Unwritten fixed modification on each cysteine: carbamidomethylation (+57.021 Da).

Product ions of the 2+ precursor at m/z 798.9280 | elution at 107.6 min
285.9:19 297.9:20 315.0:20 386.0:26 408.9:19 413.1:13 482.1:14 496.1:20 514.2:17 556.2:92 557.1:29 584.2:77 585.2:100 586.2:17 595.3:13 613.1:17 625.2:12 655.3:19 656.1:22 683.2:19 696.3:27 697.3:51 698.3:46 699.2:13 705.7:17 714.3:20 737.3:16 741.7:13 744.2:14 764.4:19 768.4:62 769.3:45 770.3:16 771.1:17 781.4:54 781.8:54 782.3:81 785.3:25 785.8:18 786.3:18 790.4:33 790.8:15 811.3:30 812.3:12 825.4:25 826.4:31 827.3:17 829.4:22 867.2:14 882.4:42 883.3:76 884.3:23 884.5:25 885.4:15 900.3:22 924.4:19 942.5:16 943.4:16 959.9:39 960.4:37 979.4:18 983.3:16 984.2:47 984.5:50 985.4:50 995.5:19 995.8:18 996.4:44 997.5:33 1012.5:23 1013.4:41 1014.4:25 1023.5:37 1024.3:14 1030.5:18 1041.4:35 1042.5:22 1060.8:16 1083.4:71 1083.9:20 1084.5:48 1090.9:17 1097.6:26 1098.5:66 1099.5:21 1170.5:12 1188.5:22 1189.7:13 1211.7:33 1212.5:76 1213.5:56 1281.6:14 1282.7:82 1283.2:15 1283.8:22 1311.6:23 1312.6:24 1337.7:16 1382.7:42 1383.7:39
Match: TIAVEVTDLVFFDK [99%]
Formula: C75H117N15O23; Error: -2.0 ppm; Matched intensity: 35%; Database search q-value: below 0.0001
Fragment assignments: 285.9 (b3) | 408.9 (y3) | 496.1 (b5-H2O) | 514.2 (b5) | 556.2 (y4) | 557.1 (y4 isotope) | 595.3 (b6-H2O) | 613.1 (b6) | 655.3 (y5) | 696.3 (b7-H2O) | 714.3 (b7) | 768.4 (y6) | 829.4 (b8) | 883.3 (y7) | 884.3 (y7 isotope) | 924.4 (b9-H2O) | 942.5 (b9) | 984.5 (y8) | 1023.5 (b10-H2O) | 1024.3 (b10-H2O isotope) | 1041.4 (b10) | 1042.5 (b10 isotope) | 1083.4 (y9) | 1170.5 (b11-H2O) | 1188.5 (b11) | 1189.7 (b11 isotope) | 1212.5 (y10) | 1213.5 (y10 isotope) | 1311.6 (y11) | 1312.6 (y11 isotope) | 1382.7 (y12) | 1383.7 (y12 isotope)

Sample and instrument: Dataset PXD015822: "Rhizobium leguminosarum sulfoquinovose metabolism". Sample: Rhizobium cf. leguminosarum. The sample: material: whole cell lysate; treatment: sulfoquinovose. The protease used was trypsin. Data were collected with CID fragmentation on LTQ Orbitrap Elite. Fragments were measured at unit resolution, so match them within 0.5 m/z.